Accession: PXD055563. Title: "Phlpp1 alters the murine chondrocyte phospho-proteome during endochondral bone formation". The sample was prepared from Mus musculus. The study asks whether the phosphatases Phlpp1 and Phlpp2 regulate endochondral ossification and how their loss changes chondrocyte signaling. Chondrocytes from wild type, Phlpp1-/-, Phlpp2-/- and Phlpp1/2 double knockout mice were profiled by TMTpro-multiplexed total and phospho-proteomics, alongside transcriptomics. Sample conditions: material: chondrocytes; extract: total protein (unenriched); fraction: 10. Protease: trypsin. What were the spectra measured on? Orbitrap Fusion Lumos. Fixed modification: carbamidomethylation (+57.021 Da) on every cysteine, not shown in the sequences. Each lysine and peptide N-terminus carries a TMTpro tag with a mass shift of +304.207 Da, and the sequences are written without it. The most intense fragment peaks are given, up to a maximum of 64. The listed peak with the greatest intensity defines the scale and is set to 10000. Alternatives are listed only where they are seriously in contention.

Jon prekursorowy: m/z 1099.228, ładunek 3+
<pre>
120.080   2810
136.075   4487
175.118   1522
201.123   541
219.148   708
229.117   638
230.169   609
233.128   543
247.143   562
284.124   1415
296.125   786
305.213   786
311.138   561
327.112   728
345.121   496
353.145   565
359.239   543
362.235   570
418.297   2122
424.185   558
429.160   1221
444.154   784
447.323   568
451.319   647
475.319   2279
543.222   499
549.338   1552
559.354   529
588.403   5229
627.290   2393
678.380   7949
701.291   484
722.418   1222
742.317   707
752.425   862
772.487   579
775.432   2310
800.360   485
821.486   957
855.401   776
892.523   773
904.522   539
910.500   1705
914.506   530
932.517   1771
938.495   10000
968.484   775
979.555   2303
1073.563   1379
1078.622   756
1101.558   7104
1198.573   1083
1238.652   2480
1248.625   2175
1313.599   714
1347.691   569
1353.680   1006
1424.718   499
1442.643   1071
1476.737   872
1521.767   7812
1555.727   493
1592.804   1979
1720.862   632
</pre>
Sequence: LMEPYYFVEVQAPADCVSAVYTVLAR
Est. probability: 0.99
Molecular formula: C145[13C]7H232N32[15N]2O43S2
Calculated monoisotopic mass: 3294.6629 Da
Cleavages seen: 23 of 25
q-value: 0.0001
Taxon: Mus musculus
Measured neutral mass: 3294.662 Da
Assignments: F immonium 120.080, Y immonium 136.075, y(1) 175.118, int TV 201.123, int FV-CO 219.148, int VE 229.117, int FV 247.143, int PAD 284.124, intact tag 305.213, int YF 311.138, y(3) 359.239, b(1) 418.297, int PYY 424.185, int PADC 444.154, int PADCV 543.222, b(2) 549.338, y(5) 559.354, b(3) 678.380, y(6) 722.418, b(4) 775.432, y(7) 821.486, y(8) 892.523, a(5) 910.500, b(5) 938.495, y(9) 979.555, a(6) 1073.563, y(10) 1078.622, b(6) 1101.558, y(11) 1238.652, b(7) 1248.625, b(8) 1347.691, y(12) 1353.680, y(13) 1424.718, b(9) 1476.737, y(14) 1521.767, y(15) 1592.804, y(16) 1720.862
Apparently also in the isolation window: GLLPSCPSEDFSFIEDTEILDSAMYR [z=3] - b(2) 475.319, b(3) 588.403, y(5) 627.290, y(6) 742.317, b(5) 772.487, y(7) 855.401, b(6) 932.517, y(8) 968.484, y(10) 1198.573, y(11) 1313.599, y(12) 1442.643, y(13) 1555.727